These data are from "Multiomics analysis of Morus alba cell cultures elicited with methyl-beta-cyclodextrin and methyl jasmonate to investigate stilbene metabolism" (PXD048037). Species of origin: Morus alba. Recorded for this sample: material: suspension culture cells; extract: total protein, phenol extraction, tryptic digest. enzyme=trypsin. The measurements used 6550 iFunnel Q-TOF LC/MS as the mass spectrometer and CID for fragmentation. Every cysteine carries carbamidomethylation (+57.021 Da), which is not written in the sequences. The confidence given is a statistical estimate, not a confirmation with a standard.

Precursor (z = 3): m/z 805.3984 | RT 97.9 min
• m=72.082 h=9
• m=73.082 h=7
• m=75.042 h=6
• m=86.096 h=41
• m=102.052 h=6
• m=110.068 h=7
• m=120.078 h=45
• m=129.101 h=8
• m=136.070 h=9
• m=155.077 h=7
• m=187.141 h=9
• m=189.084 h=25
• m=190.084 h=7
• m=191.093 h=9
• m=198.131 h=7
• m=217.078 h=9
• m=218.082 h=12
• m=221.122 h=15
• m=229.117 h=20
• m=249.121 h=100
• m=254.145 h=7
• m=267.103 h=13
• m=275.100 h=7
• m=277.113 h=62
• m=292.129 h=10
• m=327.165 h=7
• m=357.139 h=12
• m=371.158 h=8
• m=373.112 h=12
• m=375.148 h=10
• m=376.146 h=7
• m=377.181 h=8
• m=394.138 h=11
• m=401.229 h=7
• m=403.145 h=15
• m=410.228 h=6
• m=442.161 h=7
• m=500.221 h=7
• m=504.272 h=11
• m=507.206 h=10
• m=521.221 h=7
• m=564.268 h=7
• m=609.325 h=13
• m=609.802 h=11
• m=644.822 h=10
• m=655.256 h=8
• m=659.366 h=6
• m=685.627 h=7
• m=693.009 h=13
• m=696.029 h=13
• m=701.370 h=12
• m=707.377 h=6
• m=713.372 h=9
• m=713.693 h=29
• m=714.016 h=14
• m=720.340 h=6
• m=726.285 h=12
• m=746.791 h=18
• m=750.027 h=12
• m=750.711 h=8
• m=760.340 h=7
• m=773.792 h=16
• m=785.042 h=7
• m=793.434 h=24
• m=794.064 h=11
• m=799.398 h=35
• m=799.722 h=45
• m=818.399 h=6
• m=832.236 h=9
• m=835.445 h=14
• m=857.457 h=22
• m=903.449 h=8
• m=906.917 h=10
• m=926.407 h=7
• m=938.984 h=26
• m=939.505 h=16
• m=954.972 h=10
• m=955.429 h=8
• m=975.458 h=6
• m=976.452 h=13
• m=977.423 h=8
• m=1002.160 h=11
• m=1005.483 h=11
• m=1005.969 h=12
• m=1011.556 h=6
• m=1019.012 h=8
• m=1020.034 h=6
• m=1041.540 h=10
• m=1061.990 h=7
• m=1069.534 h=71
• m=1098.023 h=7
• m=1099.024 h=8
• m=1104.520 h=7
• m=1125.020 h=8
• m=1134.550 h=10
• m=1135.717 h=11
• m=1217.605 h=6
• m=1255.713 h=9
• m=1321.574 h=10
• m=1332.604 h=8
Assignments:
| m/z | ion |
|---|---|
| 504.272 | y4 |
| 976.452 | y8 |
| 1104.520 | y9 +K |
| 1217.605 | y10 +I |
| 609.325 | y10++ |
| 644.822 | y11++ +A |
| 701.370 | y12++ +L |
| 793.434 | y14++ +IA |
| 857.457 | y15++ +Q |
| 938.984 | y16++ +Y |
| 1019.012 | y17++ +C |
| 1069.534 | y18++ +T |
| 277.113 | b2 +FE |
| 1134.550 | b19++ |
| 129.101 | y1-H2O |
| 249.121 | a2 |
| 799.398 | precursor-H2O+++ |
| 799.722 | precursor-NH3+++ |
| 72.082 | Imm-V |
| 86.096 | Imm-L/I |
| 120.078 | Imm-F |
Candidates:
- FETCYQIALAIKDEVEDLEK, probability 99%
Molecular formula: C107H168N24O37S
Precursor mass error: +0.4 ppm
Explained intensity: 43%
Bond coverage: 12 of 19
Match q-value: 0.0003
Measured neutral mass: 2413.173 Da
Order not shown by the fragments: F1-E2, I7-A8, D13-E16, D17-E19